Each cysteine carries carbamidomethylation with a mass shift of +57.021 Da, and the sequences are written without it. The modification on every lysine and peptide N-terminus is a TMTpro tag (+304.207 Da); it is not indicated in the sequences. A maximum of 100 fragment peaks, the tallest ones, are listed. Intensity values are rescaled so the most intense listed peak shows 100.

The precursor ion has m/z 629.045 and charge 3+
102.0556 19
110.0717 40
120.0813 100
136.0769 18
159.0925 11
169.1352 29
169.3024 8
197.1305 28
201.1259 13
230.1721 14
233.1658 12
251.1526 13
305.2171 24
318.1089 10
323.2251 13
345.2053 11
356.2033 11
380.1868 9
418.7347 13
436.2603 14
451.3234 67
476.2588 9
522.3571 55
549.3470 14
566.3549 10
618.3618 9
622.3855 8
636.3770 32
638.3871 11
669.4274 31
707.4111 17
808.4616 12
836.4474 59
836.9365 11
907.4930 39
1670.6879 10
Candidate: MISAEAPVLFAK (prob. 99%)
Modifications: only the fixed ones | Formula: C75[13C]14H147N15[15N]4O22S | Calculated monoisotopic mass: 1884.1040 Da | Matched intensity: 70% | Bonds covered: 9 of 11 | Protein: Nuclear transcription factor Y subunit gamma (Nfyc, P70353) | Position in protein: 60-71 | Protein's organism: Mus musculus | Measured neutral mass: 1884.113 Da | Order not fixed by the main ion series: P7-L9
Ions assigned:
imm. F: 120.0813
y1: 451.3234
b5: 836.4474
y2: 522.3571
b6: 907.4930
b3: 636.3770
y3: 669.4274
PV-CO internal: 169.1352
PV internal: 197.1305
whole tag: 305.2171
imm. E: 102.0556
b4: 707.4111
b1: 436.2603
b2: 549.3470
IS internal: 201.1259
a5: 808.4616
b3-H2O: 618.3618

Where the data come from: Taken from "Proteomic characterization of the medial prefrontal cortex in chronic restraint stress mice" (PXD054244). The sample derives from Mus musculus. Conditions of this sample: material: medial prefrontal cortex. Proteins were proteolysed with trypsin. Data were collected on Orbitrap Fusion Lumos.